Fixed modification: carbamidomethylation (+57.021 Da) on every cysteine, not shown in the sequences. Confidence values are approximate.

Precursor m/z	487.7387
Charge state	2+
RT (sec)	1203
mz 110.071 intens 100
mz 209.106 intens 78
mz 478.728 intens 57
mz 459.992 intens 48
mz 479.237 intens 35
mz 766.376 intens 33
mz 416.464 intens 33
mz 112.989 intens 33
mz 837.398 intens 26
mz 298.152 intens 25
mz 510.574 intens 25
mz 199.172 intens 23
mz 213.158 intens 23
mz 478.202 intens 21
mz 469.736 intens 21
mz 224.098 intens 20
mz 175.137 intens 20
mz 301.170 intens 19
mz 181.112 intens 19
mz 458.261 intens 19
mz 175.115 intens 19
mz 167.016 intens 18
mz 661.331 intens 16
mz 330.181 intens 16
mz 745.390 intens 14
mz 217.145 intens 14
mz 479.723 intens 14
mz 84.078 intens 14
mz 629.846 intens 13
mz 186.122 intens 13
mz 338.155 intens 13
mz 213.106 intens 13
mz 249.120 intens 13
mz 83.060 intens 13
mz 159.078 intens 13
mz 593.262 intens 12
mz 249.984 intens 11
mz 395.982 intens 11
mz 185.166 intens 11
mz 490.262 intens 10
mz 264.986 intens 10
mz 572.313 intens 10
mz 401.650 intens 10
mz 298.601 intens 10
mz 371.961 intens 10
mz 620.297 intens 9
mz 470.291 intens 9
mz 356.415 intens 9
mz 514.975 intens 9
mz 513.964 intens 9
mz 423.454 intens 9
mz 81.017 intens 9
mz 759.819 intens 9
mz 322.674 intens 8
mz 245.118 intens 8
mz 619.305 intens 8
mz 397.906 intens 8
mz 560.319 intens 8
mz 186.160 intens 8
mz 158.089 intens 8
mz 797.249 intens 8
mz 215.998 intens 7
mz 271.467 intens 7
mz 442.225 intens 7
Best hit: HAFEVTDR, 0.98
Mods: none
Monoisotopic mass: 973.4617 Da
Precursor mass error: +1.1 ppm
Backbone bonds with an ion: 4 of 7
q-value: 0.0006
Measured neutral mass: 973.463 Da
What each peak is: 110.071 = imm. H | 158.089 = y1-NH3 | 181.112 = a2 | 209.106 = b2 | 338.155 = b3-H2O | 478.728 = parent-H2O++ | 490.262 = y4 | 619.305 = y5 | 766.376 = y6 | 837.398 = y7

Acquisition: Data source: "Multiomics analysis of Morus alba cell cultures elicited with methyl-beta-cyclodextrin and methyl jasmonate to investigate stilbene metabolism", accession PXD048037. Organism of origin: Morus alba. Recorded for this sample: material: suspension culture cells; extract: total protein, phenol extraction, tryptic digest. Proteolytic enzyme: trypsin. Precursors were fragmented using CID; instrument: 6550 iFunnel Q-TOF LC/MS.